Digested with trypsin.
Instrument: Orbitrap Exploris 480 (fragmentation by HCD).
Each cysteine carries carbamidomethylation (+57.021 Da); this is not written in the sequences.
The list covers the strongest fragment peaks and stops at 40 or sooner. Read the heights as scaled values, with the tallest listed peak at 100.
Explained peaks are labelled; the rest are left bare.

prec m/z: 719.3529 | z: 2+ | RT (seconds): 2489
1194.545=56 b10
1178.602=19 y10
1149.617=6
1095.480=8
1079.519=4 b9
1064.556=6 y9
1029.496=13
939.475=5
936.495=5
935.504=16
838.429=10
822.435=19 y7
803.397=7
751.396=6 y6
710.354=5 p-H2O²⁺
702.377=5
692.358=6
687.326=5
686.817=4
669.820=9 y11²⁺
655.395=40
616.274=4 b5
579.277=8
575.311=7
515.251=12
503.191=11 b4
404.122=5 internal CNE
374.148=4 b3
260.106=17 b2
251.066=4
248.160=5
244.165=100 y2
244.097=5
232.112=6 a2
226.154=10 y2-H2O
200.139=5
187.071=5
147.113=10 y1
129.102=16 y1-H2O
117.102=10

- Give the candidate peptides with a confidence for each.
    VCNEIATKYDPK, almost certain

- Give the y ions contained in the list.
  y1, y2, y6, y7, y9, y10 and y11.

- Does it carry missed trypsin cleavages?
  The count is 1, after K8.